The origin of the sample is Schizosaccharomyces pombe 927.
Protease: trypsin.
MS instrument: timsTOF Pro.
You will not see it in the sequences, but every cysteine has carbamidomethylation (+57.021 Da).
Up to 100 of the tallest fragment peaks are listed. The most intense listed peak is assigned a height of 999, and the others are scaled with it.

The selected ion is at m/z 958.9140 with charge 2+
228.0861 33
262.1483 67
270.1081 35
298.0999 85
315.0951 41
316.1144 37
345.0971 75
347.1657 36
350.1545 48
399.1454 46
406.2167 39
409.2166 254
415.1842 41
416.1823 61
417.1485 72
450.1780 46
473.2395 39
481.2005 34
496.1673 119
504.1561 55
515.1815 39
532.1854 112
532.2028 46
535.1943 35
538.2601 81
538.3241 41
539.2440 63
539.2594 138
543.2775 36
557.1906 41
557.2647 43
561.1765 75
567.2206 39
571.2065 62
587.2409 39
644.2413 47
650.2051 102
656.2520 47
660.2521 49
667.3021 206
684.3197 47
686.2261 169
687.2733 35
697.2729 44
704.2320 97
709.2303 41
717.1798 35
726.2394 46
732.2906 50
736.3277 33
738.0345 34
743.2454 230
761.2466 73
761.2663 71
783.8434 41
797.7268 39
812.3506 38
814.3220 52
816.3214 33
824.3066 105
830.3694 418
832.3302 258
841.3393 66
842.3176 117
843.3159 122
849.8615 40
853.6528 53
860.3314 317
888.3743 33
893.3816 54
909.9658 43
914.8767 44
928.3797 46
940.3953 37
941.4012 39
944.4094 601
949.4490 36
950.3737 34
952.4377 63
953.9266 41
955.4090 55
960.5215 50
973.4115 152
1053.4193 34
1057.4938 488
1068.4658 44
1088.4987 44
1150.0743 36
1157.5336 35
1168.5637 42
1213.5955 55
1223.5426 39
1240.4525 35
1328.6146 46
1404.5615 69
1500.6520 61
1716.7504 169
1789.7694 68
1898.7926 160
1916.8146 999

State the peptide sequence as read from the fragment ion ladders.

Precursor at m/z 958.9140 and 2+, hence neutral mass 1915.813 Da.

From a start of water plus a proton (19.018), the y ions read from the C-terminal end:
y2 262.1483: +243.1305 = possibly D + K, or R + S
y3 409.2166: +147.0683 = F
y4 538.2601: +129.0435 = E
y5 667.3021: +129.0420 = E
y6 830.3694: +163.0673 = Y
y7 944.4094: +114.0400 = N
y8 1057.4938: +113.0844 = L/I
y(n) 1213.5955: +156.1017 = possibly R, or G + V
y(n) 1328.6146: +115.0191 = D
y(n) 1500.6520: +172.0374 = possibly D + G
Delta (MH+ - last y): 416.17 = a stretch that the mass alone does not identify

b ladder from the N-terminus, baseline proton = 1.007:
b(n) 316.1144: +315.1071 = possibly E + W
b(n) 532.1854: +216.0710 = possibly D + T, or E + S
b(n) 704.2320: +172.0466 = possibly D + G
b(n) 761.2663: +57.0343 = G
b(n) 860.3314: +99.0651 = V
b(n) 973.4115: +113.0801 = L/I

b 316.1144 plus y 1500.6520 differs from the neutral mass plus two protons by 101.06 = T
b 532.1854 plus y 1500.6520 differs from the neutral mass plus two protons by 115.01 = D
b 532.1854 plus y 1328.6146 differs from the neutral mass plus two protons by 57.03 = G

Combined: {315.1071}TDGDGVLNYEEF{243.1305}. These steps give only the mass of each gap. Any L could be I.

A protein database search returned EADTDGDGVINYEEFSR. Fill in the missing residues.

EAD weighs 315.107, for the gap of 315.1071.
SR weighs 243.133, for the gap of 243.1305.
Whole peptide: calculated 1915.807 Da, measured 1915.813.

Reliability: 0.99
Peaks accounted for: prec (1916.8146), y7 (944.4094), y8 (1057.4938), y6 (830.3694), b9 (860.3314), a9 (832.3302), y3 (409.2166), b8-H2O (743.2454), y5 (667.3021), y15 (1716.7504), b7-H2O (686.2261), b10 (973.4115), b9-H2O 13C (843.3159), b9-H2O (842.3176), b5 (532.1854), b7 (704.2320), b3-H2O (298.0999), y4 (538.2601), b8 (761.2663), y2 (262.1483), b6-H2O (571.2065), y13 (1500.6520), b10-H2O (955.4090), y10 (1213.5955), y12-H2O^2 (684.3197), b4-H2O (399.1454), y11 (1328.6146), y15-H2O^2 (849.8615), y6-H2O (812.3506), b3 (316.1144)